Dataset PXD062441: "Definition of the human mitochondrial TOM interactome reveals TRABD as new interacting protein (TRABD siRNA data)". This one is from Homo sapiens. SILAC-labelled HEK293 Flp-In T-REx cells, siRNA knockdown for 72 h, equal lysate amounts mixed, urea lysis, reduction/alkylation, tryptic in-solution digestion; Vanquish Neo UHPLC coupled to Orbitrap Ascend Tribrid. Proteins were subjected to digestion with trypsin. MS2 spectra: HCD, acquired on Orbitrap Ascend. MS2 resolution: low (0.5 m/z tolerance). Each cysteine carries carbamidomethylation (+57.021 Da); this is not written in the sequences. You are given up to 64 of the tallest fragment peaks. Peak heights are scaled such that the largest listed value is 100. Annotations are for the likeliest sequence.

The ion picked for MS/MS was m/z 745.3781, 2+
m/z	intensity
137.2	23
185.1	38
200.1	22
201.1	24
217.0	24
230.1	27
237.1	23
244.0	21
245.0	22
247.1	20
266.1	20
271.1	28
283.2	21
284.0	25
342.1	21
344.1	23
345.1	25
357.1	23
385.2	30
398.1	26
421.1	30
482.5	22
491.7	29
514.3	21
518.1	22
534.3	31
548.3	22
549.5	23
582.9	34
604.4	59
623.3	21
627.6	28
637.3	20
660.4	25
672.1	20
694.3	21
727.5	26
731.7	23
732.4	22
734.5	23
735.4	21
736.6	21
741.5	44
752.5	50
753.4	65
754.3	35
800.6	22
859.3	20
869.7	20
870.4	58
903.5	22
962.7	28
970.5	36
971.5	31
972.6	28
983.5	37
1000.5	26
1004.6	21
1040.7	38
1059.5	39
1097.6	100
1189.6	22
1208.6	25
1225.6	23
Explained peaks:
mz,ion
185.1,y1
385.2,y3
514.3,y4
627.6,y5
741.5,y6
870.4,y7
983.5,y8
1040.7,y9
1097.6,y10
549.5,y10++
1225.6,y11
1208.6,y11-NH3
247.1,b2-H2O
732.4,b7-NH3
237.1,a2
Peptide matches:
- YTQGGLENLELSR(+10.01): very high, 99%
Modified residues: a heavy SILAC label on R13 | Precursor mass error: -2.1 ppm | Bonds covered: 10 of 12 | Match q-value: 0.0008 | Protein match: ER membrane protein complex subunit 2 (EMC2, Q15006) | Measured neutral mass: 1488.742 Da | Stretches of unproven order: Y1-T2, L11-S12